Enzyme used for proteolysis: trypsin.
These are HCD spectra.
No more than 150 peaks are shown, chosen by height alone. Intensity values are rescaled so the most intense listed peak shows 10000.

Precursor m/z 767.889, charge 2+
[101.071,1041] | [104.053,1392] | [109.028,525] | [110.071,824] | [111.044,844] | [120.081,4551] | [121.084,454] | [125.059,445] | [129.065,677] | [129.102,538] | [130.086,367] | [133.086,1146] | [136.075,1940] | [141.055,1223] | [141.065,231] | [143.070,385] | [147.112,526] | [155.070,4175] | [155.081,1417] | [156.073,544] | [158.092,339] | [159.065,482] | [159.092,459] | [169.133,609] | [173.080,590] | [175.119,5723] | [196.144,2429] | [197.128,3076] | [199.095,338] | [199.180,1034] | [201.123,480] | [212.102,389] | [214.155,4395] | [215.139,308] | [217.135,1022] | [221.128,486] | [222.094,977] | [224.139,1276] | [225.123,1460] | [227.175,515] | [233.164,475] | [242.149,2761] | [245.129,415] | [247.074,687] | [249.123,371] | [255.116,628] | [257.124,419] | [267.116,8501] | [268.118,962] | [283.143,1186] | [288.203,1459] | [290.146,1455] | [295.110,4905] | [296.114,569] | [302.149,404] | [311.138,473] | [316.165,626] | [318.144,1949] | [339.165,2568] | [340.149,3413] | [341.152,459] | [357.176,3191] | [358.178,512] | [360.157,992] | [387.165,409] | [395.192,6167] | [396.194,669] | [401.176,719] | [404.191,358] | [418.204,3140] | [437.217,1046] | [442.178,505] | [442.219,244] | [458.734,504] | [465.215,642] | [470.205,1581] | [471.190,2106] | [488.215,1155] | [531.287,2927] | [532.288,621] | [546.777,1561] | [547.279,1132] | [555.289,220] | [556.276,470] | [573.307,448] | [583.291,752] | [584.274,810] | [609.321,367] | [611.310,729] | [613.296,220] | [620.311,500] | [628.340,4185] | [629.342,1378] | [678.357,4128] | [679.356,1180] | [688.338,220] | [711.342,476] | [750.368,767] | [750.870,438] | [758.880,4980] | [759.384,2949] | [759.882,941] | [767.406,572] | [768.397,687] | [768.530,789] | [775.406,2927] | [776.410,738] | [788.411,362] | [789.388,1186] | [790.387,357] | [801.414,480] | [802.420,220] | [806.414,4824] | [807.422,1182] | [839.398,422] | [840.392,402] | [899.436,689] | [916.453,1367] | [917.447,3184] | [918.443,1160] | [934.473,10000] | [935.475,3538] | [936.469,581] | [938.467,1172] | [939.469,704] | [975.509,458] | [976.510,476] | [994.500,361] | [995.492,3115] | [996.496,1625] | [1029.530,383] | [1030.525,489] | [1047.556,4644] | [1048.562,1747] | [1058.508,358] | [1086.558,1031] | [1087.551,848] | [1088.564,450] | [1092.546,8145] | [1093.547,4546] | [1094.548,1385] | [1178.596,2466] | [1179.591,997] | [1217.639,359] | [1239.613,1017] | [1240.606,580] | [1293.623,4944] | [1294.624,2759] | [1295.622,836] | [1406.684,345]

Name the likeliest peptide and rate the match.
QLDMIQQFIQDR, 99%

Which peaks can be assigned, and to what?
a1 at 101.071 | imm(M) at 104.053 | imm(F) at 120.081 | imm(F) 13C at 121.084 | y1-NH3 at 158.092 | y1 at 175.119 | a2 at 214.155 | internal-MI-CO at 217.135 | b2-H2O at 224.139 | b2-NH3 at 225.123 | b2 at 242.149 | internal-MI at 245.129 | internal-DM at 247.074 | internal-QQ at 257.124 | y2 at 290.146 | b3-H2O at 339.165 | b3-NH3 at 340.149 | b3-NH3 13C at 341.152 | b3 at 357.176 | b3 13C at 358.178 | internal-LDM at 360.157 | y3-NH3 at 401.176 | internal-QQF at 404.191 | y3 at 418.204 | y7-H2O 2+ at 458.734 | b4-H2O at 470.205 | b4-NH3 at 471.190 | b4 at 488.215 | y4 at 531.287 | y4 13C at 532.288 | b5-H2O at 583.291 | b5-NH3 at 584.274 | y5 at 678.357 | y5 13C at 679.356 | b6-H2O at 711.342 | prec-H2O 2+ at 758.880 | prec-H2O 2+ 13C at 759.384 | prec-H2O 2+ 13C2 at 759.882 | y6-H2O at 788.411 | y6-NH3 at 789.388 | y6-NH3 13C at 790.387 | y6 at 806.414 | y6 13C at 807.422 | y7-H2O at 916.453 | y7-NH3 at 917.447 | y7-NH3 13C at 918.443 | y7 at 934.473 | y7 13C at 935.475 | y8-NH3 at 1030.525 | y8 at 1047.556 | y8 13C at 1048.562 | y9 at 1178.596 | y9 13C at 1179.591 | y10 at 1293.623 | y10 13C at 1294.624 | y10 13C2 at 1295.622